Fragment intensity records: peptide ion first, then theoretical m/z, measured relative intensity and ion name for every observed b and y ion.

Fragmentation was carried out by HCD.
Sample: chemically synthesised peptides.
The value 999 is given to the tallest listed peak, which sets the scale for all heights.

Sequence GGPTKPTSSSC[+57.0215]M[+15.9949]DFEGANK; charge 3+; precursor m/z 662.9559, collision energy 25
115.050 89 b2
147.113 279 y1
212.103 214 b3
261.156 420 y2
313.151 874 b4
389.214 756 y4
441.246 183 b5
464.197 402 y8++
518.257 551 y5
544.213 897 y9++
587.729 455 y10++
604.258 114 b12++
661.771 335 b13++
665.325 701 y6
674.761 103 y12++
726.378 265 b8
773.811 245 y14++
780.352 999 y7
813.410 337 b9
837.859 138 y15++
900.442 572 b10
927.388 726 y8
936.909 157 y17++
1060.473 181 b11
1087.418 249 y9
1174.450 89 y10

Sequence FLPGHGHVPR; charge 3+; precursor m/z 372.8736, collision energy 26
175.119 156 y1
261.160 93 b2
272.172 150 y2
283.164 24 y5++
351.693 348 y6++
371.240 59 y3
380.204 190 y7++
428.730 999 y8++
485.272 52 y9++
508.299 107 y4
565.320 283 y5
702.379 40 y6
759.401 25 y7

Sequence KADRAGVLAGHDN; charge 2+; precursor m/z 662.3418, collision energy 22
315.166 58 b3
385.147 74 y3
442.168 135 y4
513.205 90 y5
538.802 259 b11++
562.776 75 y11++
596.315 999 b12++
598.294 82 y12++
626.289 66 y6
698.394 52 b7
811.478 89 b8
882.516 112 b9
939.537 46 b10
1009.517 83 y10